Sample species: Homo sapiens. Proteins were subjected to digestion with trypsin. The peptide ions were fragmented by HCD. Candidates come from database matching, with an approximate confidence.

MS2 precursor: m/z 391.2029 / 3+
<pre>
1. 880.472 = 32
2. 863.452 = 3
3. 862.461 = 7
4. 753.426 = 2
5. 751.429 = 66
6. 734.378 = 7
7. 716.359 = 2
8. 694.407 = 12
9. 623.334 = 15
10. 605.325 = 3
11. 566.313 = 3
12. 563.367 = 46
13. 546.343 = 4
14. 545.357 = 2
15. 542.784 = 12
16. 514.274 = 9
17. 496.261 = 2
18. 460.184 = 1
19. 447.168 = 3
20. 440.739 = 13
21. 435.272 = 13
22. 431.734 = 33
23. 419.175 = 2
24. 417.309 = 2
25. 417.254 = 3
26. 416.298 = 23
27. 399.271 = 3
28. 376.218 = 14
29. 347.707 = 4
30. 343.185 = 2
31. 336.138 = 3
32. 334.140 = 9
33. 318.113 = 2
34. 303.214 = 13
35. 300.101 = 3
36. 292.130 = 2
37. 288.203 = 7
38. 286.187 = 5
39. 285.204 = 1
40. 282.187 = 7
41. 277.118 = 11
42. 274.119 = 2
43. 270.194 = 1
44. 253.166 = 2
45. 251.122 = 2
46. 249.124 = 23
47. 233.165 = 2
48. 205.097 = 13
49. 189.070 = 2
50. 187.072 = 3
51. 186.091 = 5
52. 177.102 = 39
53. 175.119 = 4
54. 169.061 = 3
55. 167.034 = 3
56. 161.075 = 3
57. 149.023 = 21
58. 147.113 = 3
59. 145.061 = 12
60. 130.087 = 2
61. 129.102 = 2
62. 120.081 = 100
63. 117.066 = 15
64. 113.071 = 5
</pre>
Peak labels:
| m/z | ion |
|---|---|
| 147.113 | y1 |
| 303.214 | y2 |
| 416.298 | y3 |
| 563.367 | y4 |
| 282.187 | y4^2 |
| 694.407 | y5 |
| 347.707 | y5^2 |
| 751.429 | y6 |
| 376.218 | y6^2 |
| 880.472 | y7 |
| 440.739 | y7^2 |
| 514.274 | y8^2 |
| 343.185 | y8^3 |
| 542.784 | y9^2 |
| 145.061 | b2 |
| 292.130 | b3 |
| 129.102 | y1-18 |
| 130.087 | y1-17 |
| 285.204 | y2-18 |
| 286.187 | y2-17 |
| 399.271 | y3-17 |
| 545.357 | y4-18 |
| 546.343 | y4-17 |
| 862.461 | y7-18 |
| 863.452 | y7-17 |
| 431.734 | y7-18^2 |
| 274.119 | b3-18 |
| 460.184 | b5-18 |
| 117.066 | a2 |
| 161.075 | internal GM-28 |
| 169.061 | internal EG-18 |
| 177.102 | internal GF-28 |
| 187.072 | internal EG |
| 189.070 | internal GM |
| 205.097 | internal GF |
| 249.124 | internal FE-28 |
| 270.194 | internal IR |
| 277.118 | internal FE |
| 300.101 | internal EGM-18 |
| 318.113 | internal EGM |
| 334.140 | internal GFE |
| 336.138 | internal GMF |
| 120.081 | imm. F |
Top candidate: SGFEGMFIRK
How sure: 0.99
Elemental formula: C53H82N14O14S; Precursor mass error: +1.1 ppm; Bonds covered: 9 of 9; Protein: E3 SUMO-protein ligase RanBP2 (RANBP2, P49792); Position in protein: 1773-1782; Neutral mass: 1170.587 Da; Residues whose order the peaks leave open: none